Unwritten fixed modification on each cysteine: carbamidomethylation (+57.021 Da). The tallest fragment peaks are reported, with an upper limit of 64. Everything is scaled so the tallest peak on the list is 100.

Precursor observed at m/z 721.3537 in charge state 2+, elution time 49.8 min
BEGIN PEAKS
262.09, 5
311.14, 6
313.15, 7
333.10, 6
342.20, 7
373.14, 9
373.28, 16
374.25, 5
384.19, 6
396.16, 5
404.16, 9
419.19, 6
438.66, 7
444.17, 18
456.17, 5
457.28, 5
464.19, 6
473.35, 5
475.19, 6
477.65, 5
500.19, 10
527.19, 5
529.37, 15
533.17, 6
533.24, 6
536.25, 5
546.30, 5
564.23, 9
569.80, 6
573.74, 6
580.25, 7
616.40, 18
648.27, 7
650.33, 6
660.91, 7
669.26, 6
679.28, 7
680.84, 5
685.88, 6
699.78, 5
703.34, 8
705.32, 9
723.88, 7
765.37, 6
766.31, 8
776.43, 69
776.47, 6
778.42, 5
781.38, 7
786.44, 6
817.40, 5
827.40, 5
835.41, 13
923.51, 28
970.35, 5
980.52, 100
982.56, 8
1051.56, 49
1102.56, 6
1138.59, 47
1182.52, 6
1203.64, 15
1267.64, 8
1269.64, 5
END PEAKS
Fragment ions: y3 +ILK 373.28; y5 +GV 529.37; y6 +S 616.40; y7 +C 776.43; y8 +F 923.51; y9 +G 980.52; y10 +A 1051.56; y11 +S 1138.59; y11^2 569.80; y12 +E 1267.64; b10 970.35; b12 +VI 1182.52; b5-18 444.17; b7-18 648.27; internal-CSGV 404.16
Leading candidate: SSESAGFCSGVILK, confident, 99%
PTMs: only the fixed ones | Elemental formula: C61H100N16O22S | Share of listed intensity explained: 55% | Cleavages seen: 11 of 13 | Protein match: Protein Z, vitamin K-dependent plasma glycoprotein a (proza, A0A8C9XU41) | Location: 215-228 | Residues the ladder does not order: L13-K14

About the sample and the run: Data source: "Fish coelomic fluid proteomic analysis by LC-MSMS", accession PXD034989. Enzymatic digestion was performed using trypsin. MS instrument: timsTOF Pro.